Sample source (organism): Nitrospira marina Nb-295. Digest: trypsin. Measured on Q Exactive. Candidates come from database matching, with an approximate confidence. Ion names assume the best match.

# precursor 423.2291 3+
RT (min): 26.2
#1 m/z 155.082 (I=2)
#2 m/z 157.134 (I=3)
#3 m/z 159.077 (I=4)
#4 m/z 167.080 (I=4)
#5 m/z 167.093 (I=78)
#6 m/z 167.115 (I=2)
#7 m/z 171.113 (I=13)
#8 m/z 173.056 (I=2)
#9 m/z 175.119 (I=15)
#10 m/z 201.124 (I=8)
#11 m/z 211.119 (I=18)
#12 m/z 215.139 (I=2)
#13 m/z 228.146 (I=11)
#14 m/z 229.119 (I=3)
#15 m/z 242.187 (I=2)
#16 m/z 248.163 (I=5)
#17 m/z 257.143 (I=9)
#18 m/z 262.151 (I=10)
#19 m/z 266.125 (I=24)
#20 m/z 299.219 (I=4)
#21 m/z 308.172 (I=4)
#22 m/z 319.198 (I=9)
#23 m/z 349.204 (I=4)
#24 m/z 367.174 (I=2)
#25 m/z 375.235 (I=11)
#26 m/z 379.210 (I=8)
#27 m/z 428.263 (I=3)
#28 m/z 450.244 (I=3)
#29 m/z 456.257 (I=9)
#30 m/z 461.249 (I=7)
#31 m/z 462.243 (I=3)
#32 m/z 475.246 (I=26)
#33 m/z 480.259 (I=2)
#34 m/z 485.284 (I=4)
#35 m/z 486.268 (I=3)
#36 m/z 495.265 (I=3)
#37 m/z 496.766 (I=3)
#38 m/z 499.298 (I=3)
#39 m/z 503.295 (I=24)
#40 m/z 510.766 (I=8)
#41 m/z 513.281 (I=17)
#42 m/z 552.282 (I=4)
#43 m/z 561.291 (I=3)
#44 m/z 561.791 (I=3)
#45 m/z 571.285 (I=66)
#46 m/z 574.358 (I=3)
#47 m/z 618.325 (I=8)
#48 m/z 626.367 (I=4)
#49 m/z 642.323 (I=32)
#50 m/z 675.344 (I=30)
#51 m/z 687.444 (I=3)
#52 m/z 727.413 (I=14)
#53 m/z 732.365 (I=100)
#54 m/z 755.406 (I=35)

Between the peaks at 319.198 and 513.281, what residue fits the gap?
Observed 194.083, residue mass 194.080, matched to histidine (H) with carbamidomethylation.

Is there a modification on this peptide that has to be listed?
Yes. Modification entry: carbamidomethylation on H8.

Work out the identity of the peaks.
| m/z | ion |
|---|---|
| 571.285 | b5 |
| 755.406 | b7 |
| 642.323 | b6 |
| 475.246 | b8++ |
| 211.119 | b2-NH3 |
| 513.281 | y4 |
| 727.413 | a7 |
| 228.146 | b2 |
| 257.143 | y4++ |
| 319.198 | y3 |
| 456.257 | b4 |
| 379.210 | int(ALH[Carbamidomethyl]) |
| 510.766 | b9++ |
| 248.163 | y2 |
| 552.282 | b10-H2O++ |
| 626.367 | y5 |
| 349.204 | y6++ |
| 299.219 | a3 |
| 561.791 | b10++ isotope |
| 561.291 | b10++ |
| 450.244 | int(ALH[Carbamidomethyl]A) |
| 495.265 | y4-H2O |
| 428.263 | a4 |
| 367.174 | int(H[Carbamidomethyl]AT) |
| 480.259 | int(LH[Carbamidomethyl]AT) |

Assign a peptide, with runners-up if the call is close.
* ARVEDALH[Carbamidomethyl]ATK (0.90)

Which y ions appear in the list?
y2, y3, y4, y5 and y6.

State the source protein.
Chaperonin GroEL (groEL, A0A0K2G9S5, Nitrospira moscoviensis), residues 393 to 403 (not unique: other genes encoding it, 1).

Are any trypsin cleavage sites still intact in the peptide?
1 missed: after R2.